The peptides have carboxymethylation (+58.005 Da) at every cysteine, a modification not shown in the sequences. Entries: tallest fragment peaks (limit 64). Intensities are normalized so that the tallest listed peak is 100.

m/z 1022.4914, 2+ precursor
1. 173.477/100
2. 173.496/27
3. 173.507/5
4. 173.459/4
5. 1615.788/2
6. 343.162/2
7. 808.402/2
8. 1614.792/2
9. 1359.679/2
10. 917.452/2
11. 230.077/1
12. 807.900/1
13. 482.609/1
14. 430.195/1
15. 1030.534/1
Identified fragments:
917.452  y7+
1030.534  y8+
1359.679  y12+
1614.792  y15+
807.900  y15++
230.077  b2+
343.162  b3+
430.195  b4+
808.402  y15++ isotope
1615.788  y15+ isotope
Leading candidate: NDLSPASSGNAIYDFFIGR
Confidence in the match: 90%
Mass error: -0.7 ppm
Bond coverage: 6 of 18
Observed mass: 2042.968 Da

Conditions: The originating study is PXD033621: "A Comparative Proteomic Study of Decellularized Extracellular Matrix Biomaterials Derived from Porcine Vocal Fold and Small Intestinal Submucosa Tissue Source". The sample derives from Sus scrofa. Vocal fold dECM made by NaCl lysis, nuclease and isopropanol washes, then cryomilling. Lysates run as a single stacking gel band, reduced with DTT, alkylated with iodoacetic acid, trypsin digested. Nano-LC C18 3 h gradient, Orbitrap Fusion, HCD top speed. Sample conditions: material: vocal fold; treatment: native (not decellularized). Proteolytic enzyme: trypsin. These spectra were measured on Orbitrap Fusion.